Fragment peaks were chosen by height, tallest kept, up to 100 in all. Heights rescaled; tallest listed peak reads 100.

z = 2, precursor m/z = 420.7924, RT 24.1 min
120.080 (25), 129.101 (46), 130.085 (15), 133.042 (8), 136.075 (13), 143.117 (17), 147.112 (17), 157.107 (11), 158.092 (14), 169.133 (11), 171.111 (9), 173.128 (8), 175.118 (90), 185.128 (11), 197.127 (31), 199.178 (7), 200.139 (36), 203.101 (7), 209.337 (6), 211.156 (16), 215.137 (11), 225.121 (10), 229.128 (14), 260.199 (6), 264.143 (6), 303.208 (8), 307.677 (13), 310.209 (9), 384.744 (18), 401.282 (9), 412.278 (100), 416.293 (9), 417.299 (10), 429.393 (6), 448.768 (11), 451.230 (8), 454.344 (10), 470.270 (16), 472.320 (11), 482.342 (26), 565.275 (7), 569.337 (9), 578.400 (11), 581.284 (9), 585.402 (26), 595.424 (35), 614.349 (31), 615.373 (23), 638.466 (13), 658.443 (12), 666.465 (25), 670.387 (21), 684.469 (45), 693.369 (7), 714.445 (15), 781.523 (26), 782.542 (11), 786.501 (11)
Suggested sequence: RVLILAR - 0.50; RVLLLAR - 0.50
I/L variants: identical fragment masses.
Measured neutral mass: 839.570 Da
Annotation (first sequence): 175.118 = y1+ +R | 472.320 = y4+ +ILA | 585.402 = y5+ +L | 684.469 = y6+ +V | 482.342 = b4+ | 595.424 = b5+ +L | 666.465 = b6+ +A | 157.107 = y1-H2O+ | 158.092 = y1-NH3+ | 229.128 = y2-NH3+ | 578.400 = b5-NH3+ | 454.344 = a4+ | 638.466 = a6+ | 412.278 = p-NH3++

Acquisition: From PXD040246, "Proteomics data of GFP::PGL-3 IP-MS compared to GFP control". The sample comes from Caenorhabditis elegans. Experimental condition: material: embryos; treatment: heat stress (26 °C); extract: GFP-Trap immunoprecipitation. The protein sample was treated with trypsin for digestion. Instrument: Orbitrap Exploris 480 (fragmentation by HCD).